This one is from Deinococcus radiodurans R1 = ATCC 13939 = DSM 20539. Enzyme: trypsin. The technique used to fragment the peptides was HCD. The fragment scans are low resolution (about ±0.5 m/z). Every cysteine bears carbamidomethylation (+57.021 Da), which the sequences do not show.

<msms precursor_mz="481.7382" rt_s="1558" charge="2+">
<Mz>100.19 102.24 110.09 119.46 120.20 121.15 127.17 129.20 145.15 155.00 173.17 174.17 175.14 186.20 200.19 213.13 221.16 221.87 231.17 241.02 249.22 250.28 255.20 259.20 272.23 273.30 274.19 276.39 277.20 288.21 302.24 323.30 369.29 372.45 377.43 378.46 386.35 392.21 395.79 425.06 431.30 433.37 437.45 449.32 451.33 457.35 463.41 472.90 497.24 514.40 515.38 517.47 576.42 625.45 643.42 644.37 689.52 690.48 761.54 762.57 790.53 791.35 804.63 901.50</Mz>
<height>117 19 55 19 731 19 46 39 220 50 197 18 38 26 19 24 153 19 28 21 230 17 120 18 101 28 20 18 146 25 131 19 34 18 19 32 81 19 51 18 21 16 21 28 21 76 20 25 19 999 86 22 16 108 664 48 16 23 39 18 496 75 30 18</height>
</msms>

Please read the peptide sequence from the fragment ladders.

The precursor ion (m/z 481.7382, charge 2+) has a neutral mass of 961.462 Da.

Starting from water plus a proton (19.018), the y series reads from the C-terminus:
y1 175.14: +156.12 = R
y2 272.23: +97.09 = P
y3 386.35: +114.12 = N
y4 457.35: +71.00 = A
y5 514.40: +57.05 = G
y6 643.42: +129.02 = E
y7 790.53: +147.11 = F
The last y ion falls 171.94 short of MH+, which corresponds to possibly A + T, or D + G

With a proton (1.007) as the starting point, the b ladder from the N-terminus reads:
b2 173.17: +172.16 = possibly A + T, or D + G
b4 449.32: +276.15 = possibly E + F, or E + M(+15.99), or L/I + Y

Partial sequence: [172.16]FEGANPR.

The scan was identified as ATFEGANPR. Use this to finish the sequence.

AT weighs 172.085, for the gap of 172.16.
The peptide's calculated mass is 961.462 Da.

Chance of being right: 99%
Peak labels: {"514.40": "y5", "120.20": "immonium F", "643.42": "y6", "790.53": "y7", "145.15": "a2", "173.17": "b2", "302.24": "b3-H2O", "255.20": "y2-NH3", "625.45": "y6-H2O", "272.23": "y2", "515.38": "y5 M+1", "386.35": "y3", "457.35": "y4", "791.35": "y7 M+1", "395.79": "y7²⁺", "644.37": "y6 M+1", "175.14": "y1", "369.29": "y3-NH3", "449.32": "b4", "472.90": "parent-H2O²⁺", "431.30": "b4-H2O"}